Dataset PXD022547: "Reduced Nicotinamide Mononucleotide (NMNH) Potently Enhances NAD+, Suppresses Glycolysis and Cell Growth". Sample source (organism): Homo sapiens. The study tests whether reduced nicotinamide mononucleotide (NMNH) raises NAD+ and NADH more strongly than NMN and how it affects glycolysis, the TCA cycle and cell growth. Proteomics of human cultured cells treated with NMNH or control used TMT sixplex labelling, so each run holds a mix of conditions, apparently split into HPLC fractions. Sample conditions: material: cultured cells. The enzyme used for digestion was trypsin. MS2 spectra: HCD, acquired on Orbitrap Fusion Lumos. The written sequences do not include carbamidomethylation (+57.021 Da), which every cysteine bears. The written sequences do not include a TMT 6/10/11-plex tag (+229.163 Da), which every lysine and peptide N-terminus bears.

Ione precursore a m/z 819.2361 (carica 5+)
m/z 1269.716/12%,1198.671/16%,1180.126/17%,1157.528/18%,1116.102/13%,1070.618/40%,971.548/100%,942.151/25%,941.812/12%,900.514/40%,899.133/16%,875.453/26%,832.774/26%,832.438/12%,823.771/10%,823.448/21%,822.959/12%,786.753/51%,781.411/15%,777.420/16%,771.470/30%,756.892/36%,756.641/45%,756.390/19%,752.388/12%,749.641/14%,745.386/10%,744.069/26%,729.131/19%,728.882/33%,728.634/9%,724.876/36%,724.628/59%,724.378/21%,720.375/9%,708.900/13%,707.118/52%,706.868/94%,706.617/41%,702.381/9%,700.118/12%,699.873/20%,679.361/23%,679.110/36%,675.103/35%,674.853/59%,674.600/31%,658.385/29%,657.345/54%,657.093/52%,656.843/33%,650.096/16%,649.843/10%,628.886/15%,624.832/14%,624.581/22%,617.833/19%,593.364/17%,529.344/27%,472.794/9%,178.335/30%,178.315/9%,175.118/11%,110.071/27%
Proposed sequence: KVEELQACVETARQEQHEAQAQVAELELQLR
Probability correct: 99%
Also possible: -
Elemental formula: C168[13C]8H293N49[15N]2O58S
Mass error: -0.8 ppm
Explained intensity: 35%
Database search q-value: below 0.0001
Organism: Homo sapiens
Observed mass: 4091.144 Da
Peaks accounted for:
y1	175.118
y4	529.344
y5	658.385
y6	771.470
y7	900.514
y8	971.548
y9	1070.618
y10	1198.671
y11	1269.716
b4++	472.794
b6++	593.364
b7++	628.886
b8++	708.900
b10++	822.959
b15+++	744.069
b16+++	786.753
b17+++	832.438
b18+++	875.453
b19+++	899.133
b20+++	941.812
immonium H	110.071
b17+++ iso1	832.774
b20+++ iso1	942.151